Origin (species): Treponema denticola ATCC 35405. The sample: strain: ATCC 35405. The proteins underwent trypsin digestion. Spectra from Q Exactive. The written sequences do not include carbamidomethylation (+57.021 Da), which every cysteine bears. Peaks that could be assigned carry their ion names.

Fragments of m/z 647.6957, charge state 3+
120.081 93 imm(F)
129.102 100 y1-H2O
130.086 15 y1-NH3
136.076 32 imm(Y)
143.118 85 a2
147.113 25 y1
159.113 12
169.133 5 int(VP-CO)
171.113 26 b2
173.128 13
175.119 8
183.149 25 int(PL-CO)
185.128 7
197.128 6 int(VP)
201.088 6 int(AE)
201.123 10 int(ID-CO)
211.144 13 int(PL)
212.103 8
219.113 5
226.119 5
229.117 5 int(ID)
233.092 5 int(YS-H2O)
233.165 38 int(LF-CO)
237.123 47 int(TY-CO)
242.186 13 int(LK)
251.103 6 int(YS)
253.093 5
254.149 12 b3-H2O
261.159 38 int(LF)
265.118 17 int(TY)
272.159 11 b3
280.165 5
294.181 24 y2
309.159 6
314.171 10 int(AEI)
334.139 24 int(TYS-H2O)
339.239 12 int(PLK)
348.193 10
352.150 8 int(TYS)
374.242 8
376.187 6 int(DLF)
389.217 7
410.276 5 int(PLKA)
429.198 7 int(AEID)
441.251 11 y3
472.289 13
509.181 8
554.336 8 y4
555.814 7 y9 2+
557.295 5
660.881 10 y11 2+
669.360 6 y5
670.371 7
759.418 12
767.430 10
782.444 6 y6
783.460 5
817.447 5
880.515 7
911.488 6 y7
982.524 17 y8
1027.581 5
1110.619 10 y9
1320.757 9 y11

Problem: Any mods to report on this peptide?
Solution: No reportable modification.

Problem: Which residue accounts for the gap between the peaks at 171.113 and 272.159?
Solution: Observed difference: 101.046. Matching residue: threonine (T). Residue mass: 101.048.

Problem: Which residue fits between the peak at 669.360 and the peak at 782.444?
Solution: The distance between the peaks is 113.084, which fits the residue mass of leucine or isoleucine (L/I), 113.084.

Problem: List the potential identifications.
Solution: GLTYSVPLKAEIDLFFK (prob. 99%)

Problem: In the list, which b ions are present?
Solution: b2 and b3.

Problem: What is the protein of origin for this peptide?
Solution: DNA-directed RNA polymerase subunit beta (rpoB, Q73JJ7), residues 94 to 110.

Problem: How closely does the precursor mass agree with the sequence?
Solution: Against the calculated m/z of 647.6959, the error is -0.3 ppm.